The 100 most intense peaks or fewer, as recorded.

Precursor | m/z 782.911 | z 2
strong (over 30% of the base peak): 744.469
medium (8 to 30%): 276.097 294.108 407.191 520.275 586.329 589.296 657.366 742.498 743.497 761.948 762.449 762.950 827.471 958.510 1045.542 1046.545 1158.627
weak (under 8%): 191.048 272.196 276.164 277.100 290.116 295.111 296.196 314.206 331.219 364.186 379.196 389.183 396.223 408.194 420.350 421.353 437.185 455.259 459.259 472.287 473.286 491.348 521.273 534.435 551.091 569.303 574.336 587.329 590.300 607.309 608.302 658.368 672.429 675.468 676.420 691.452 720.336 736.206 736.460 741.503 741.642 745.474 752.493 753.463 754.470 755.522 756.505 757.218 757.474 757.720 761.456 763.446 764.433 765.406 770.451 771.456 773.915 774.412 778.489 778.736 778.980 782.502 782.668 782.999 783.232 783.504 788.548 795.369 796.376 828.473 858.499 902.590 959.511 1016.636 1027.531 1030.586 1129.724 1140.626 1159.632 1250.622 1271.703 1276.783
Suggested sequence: (+43.01)-SYLLSMGIANPVTR
Conf.: confident
Monoisotopic mass: 1563.8079 Da | Bond coverage: 10 of 13 | From protein: Vacuolar protein-sorting-associated protein 36 (VPS36, Q86VN1)
Peak labels: 276.097 = b2-H2O; 276.164 = y2; 277.100 = b2-H2O iso1; 294.108 = b2; 295.111 = b2 iso1; 296.196 = LLS-H2O internal; 314.206 = LLS internal; 379.196 = a3; 389.183 = b3-H2O; 396.223 = IANP internal; 407.191 = b3; 408.194 = b3 iso1; 455.259 = y4-NH3; 472.287 = y4; 473.286 = y4 iso1; 520.275 = b4; 521.273 = b4 iso1; 569.303 = y5-NH3; 586.329 = y5; 587.329 = y5 iso1; 589.296 = b5-H2O; 590.300 = b5-H2O iso1; 607.309 = b5; 657.366 = y6; 658.368 = y6 iso1; 720.336 = b6-H2O; 770.451 = y7; 771.456 = y7 iso1; 795.369 = b7; 796.376 = b7 iso1; 827.471 = y8; 828.473 = y8 iso1; 958.510 = y9; 959.511 = y9 iso1; 1027.531 = y10-H2O; 1045.542 = y10; 1046.545 = y10 iso1; 1140.626 = y11-H2O; 1158.627 = y11; 1159.632 = y11 iso1; 1271.703 = y12

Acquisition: The biological material was derived from Homo sapiens. The sample: strain: BT-474; material: cultured breast cancer cells; extract: full proteome, hydrophilic strong anion exchange fractionation; fraction: 2. The sample was digested using trypsin. The spectra were recorded with HCD fragmentation.